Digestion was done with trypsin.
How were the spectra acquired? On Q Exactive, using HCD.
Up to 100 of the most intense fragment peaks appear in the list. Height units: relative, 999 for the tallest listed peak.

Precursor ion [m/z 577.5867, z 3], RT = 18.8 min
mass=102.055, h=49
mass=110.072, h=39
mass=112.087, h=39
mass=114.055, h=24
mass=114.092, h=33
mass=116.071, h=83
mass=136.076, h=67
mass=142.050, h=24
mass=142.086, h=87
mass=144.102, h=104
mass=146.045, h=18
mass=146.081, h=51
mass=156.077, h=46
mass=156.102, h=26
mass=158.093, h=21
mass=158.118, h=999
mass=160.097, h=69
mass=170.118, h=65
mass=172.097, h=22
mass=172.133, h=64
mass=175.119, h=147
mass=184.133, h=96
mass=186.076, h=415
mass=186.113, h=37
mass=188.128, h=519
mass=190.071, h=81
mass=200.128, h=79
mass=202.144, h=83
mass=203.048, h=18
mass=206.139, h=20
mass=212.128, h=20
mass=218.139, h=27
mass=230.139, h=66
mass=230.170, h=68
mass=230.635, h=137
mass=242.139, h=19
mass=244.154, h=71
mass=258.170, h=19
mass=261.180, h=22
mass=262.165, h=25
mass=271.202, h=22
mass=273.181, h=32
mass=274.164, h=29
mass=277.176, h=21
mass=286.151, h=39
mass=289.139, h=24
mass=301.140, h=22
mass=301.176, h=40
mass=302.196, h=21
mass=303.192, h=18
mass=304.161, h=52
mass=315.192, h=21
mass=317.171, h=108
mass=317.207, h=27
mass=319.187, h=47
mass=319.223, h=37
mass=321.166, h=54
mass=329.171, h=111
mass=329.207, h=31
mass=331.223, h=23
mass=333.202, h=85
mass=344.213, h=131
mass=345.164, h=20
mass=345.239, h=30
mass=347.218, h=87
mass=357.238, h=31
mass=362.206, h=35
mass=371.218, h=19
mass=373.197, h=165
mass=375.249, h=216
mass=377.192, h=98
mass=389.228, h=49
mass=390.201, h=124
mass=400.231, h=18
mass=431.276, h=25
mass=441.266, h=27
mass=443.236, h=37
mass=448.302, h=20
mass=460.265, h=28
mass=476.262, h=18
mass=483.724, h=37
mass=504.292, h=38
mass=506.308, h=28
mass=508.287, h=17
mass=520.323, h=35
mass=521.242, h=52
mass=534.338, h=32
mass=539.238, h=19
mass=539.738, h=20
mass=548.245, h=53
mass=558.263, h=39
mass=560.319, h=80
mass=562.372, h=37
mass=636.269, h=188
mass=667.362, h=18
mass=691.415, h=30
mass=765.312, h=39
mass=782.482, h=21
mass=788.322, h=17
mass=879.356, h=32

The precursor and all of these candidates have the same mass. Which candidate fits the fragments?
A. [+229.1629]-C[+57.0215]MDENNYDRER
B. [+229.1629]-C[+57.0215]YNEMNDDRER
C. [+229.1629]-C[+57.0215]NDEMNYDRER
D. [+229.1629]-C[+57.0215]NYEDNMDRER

A, namely [+229.1629]-C[+57.0215]MDENNYDRER. Matching the b and y ions to the spectrum gives 11 for A, 5 for B, 6 for C and 5 for D.

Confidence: 99%
Ions assigned: 175.12 [y1] | 304.16 [y2] | 460.27 [y3] | 230.64 [y3^2] | 483.72 [y7^2] | 548.25 [y8^2] | 390.20 [b1] | 521.24 [b2] | 636.27 [b3] | 765.31 [b4] | 879.36 [b5] | 158.09 [y1-NH3] | 286.15 [y2-H2O] | 443.24 [y3-NH3] | 558.26 [y4-NH3] | 539.24 [y8-H2O^2] | 362.21 [a1] | 102.06 [immonium E] | 112.09 [immonium R-NH3] | 136.08 [immonium Y] | 230.17 [whole tag] | 539.74 [y8-H2O^2+i]